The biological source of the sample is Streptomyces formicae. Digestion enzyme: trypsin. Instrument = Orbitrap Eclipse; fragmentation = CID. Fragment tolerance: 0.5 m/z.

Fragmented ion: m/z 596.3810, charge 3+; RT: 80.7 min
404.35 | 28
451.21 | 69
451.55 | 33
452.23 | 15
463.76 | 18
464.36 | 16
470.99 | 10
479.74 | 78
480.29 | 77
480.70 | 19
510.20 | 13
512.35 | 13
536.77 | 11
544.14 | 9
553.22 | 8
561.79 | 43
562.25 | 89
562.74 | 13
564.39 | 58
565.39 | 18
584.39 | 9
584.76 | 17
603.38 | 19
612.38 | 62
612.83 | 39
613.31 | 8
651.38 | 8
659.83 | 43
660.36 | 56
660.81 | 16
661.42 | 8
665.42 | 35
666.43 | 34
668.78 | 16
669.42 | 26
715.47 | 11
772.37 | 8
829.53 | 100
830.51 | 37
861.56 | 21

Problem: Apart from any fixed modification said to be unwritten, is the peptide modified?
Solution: Yes, it carries a TMTpro tag on the N-terminus and a TMTpro tag on K12.

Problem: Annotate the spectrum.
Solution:
- 451.21: y1
- 564.39: y2
- 665.42: y3
- 861.56: y5
- 479.74: y6++
- 536.77: y8++
- 404.35: b1
- 715.47: b4
- 829.53: b6
- 463.76: b7++
- 512.35: b8++
- 562.25: b9++
- 612.38: b10++
- 470.99: y6-H2O++
- 603.38: b10-H2O++
- 584.39: b3-H2O or y9-H2O++
- 565.39: y2 M+1
- 830.51: b6 M+1

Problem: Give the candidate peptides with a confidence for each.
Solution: [TMTpro]-VPTLGGPPVTLK[TMTpro] (confident)

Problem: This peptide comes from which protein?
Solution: Chaperone protein DnaJ (dnaJ, A0A291QCA4), residues 315 to 326.

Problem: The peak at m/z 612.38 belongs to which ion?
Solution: The peak at m/z 612.38 is assigned to b10++, which represents the first 10 residues (VPTLGGPPVT), charge 2+.

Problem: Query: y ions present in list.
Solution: y1, y2, y3, y5, y6 and y8.

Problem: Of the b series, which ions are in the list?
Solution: b1, b4, b6, b7, b8, b9 and b10.